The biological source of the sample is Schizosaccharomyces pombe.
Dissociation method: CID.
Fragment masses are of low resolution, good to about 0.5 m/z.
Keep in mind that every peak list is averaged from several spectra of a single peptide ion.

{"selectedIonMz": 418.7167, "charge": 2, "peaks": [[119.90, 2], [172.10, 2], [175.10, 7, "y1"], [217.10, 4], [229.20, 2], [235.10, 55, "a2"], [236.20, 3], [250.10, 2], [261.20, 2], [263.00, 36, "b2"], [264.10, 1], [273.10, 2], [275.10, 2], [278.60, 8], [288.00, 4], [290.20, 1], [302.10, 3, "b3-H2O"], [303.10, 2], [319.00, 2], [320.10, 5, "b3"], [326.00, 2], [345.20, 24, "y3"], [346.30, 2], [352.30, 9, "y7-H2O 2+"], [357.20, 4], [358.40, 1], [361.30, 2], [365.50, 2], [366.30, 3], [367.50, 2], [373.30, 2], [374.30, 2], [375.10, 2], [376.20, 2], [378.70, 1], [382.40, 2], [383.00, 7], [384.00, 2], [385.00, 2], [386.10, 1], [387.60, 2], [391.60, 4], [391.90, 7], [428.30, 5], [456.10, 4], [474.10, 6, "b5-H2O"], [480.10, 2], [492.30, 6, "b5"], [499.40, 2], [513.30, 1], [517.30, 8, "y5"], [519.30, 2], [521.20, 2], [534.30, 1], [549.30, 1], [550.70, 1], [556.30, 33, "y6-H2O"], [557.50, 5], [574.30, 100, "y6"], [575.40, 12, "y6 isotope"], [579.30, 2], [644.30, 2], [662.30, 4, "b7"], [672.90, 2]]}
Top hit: DFGTAGIR
Confidence: firm
Mods: none
Intensity explained: 70%
Order not fixed by the main ion series: D1-F2, T4-A5, G6-I7